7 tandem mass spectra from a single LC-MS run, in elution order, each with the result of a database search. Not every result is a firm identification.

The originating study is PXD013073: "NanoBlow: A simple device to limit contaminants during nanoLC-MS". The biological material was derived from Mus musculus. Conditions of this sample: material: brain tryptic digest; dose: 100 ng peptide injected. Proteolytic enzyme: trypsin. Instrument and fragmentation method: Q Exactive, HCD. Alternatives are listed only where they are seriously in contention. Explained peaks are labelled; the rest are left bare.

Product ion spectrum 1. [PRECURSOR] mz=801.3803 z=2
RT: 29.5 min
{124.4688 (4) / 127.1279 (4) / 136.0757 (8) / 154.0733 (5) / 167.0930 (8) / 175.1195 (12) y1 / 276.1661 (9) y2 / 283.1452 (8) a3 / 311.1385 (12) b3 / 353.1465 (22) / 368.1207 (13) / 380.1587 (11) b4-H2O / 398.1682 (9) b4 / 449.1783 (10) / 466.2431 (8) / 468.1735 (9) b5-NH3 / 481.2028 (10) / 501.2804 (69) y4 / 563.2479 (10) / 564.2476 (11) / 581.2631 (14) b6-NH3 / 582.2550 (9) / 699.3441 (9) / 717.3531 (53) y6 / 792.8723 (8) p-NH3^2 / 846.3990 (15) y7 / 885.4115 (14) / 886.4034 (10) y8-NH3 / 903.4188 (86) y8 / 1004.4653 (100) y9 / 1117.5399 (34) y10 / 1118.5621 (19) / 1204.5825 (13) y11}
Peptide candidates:
  VD(-18.01)NSSLTGESEPQTR 0.85
Monoisotopic mass: 1600.7329 Da

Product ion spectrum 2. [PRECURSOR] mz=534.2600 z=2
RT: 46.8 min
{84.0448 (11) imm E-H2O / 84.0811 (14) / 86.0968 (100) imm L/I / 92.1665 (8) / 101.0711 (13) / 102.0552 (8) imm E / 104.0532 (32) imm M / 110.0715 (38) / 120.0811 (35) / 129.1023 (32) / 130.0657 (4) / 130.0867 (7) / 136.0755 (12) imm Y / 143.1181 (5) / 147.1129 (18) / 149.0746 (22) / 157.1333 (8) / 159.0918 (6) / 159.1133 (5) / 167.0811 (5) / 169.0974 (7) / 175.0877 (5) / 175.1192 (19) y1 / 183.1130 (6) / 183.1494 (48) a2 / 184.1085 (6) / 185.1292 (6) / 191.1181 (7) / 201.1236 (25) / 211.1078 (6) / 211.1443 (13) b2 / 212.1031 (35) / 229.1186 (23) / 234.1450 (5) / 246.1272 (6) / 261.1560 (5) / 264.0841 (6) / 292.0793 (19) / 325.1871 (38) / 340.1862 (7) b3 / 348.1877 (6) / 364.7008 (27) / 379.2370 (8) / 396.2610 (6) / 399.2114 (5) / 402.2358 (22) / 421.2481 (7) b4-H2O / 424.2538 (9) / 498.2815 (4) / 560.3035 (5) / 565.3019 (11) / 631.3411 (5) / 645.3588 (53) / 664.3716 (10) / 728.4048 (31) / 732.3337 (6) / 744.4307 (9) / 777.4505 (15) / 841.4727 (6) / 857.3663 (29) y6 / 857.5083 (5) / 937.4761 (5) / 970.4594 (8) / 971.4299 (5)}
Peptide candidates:
  PIEVC(+57.02)MYR 0.40

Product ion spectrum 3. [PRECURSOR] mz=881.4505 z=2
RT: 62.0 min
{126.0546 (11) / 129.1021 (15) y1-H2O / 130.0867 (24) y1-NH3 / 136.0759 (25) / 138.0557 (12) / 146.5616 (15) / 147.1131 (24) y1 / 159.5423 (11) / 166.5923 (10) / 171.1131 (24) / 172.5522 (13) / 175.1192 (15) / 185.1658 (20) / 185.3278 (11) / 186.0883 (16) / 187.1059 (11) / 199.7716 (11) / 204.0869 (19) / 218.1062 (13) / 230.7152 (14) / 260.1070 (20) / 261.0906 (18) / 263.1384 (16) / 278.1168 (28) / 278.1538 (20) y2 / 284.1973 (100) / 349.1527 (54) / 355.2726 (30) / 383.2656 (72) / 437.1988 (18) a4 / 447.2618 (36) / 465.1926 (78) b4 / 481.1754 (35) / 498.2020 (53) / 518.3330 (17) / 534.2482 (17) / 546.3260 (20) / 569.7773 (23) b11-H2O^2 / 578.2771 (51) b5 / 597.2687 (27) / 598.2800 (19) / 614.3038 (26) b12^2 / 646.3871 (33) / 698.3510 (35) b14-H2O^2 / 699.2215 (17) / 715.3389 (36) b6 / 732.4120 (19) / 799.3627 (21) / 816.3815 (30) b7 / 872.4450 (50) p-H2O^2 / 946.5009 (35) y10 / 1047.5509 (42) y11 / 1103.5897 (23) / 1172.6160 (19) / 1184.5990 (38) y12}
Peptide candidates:
  C(+39.99)AIHLHTPATAAVSAMK 0.35

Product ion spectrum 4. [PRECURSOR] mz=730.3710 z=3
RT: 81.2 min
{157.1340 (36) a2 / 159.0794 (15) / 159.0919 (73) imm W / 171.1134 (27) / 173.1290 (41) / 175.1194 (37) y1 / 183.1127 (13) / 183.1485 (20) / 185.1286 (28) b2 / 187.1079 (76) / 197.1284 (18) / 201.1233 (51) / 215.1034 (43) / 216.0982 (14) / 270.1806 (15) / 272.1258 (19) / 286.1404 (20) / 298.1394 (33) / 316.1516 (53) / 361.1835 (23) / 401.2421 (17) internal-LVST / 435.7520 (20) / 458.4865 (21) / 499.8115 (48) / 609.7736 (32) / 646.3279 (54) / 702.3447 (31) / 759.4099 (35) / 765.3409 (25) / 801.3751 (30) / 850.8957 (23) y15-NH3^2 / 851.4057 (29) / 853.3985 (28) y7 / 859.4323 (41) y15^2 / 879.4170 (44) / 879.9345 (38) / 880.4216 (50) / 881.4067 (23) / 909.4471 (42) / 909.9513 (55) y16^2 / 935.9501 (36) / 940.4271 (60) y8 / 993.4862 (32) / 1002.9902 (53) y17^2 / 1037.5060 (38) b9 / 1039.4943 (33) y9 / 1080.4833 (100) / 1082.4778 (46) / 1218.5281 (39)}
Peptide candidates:
  LAWTGIQ(+0.98)EHLVSTGFNQMR 0.80

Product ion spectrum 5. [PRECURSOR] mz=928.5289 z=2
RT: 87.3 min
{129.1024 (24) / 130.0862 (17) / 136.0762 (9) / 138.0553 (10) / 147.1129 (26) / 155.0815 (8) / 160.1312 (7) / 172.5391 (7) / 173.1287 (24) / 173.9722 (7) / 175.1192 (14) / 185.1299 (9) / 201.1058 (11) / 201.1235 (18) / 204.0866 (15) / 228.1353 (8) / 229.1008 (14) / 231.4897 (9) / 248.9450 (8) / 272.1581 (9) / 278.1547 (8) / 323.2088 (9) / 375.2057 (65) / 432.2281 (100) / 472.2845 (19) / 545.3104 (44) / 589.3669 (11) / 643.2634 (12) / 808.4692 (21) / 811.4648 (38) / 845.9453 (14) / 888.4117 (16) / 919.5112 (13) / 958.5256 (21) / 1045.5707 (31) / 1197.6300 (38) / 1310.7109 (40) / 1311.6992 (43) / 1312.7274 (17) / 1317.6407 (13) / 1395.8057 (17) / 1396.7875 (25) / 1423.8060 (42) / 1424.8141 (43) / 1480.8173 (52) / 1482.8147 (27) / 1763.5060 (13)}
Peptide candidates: unassigned

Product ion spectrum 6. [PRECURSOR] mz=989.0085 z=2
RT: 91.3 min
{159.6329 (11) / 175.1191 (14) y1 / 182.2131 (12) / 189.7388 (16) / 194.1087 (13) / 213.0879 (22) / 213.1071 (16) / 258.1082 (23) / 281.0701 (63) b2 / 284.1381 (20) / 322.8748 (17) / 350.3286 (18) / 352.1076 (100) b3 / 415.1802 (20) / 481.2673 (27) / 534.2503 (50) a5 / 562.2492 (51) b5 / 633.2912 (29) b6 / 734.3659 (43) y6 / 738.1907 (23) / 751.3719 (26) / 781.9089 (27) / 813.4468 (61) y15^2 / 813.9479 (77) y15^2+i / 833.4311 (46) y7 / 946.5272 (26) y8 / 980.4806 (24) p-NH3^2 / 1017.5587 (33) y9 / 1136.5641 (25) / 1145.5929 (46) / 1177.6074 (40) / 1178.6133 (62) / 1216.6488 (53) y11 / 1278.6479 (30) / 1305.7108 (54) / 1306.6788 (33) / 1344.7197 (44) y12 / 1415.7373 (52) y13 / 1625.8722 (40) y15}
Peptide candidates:
  C(+39.99)HAPLAQAQALVTSELER 0.75

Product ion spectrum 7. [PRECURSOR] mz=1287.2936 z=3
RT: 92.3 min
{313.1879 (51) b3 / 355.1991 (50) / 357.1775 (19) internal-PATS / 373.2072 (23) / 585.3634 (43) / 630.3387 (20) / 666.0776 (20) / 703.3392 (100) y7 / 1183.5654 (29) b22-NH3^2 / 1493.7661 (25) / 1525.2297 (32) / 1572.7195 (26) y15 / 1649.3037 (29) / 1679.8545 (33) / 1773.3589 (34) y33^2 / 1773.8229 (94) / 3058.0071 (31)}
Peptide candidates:
  NVVPIC(+57.02)QPSAGVHIVM(+15.99)PGYYSPENMGLLDPATSDGR picked at isotope +2 0.20
  NVVPIC(+57.02)Q(+0.98)PSAGVHIVM(+15.99)PGYYSPENMGLLDPATSDGR picked at isotope +1 0.20
  NVVPIC(+57.02)QPSAGVHIVM(+15.99)PGYYSPEN(+0.98)MGLLDPATSDGR picked at isotope +1 0.10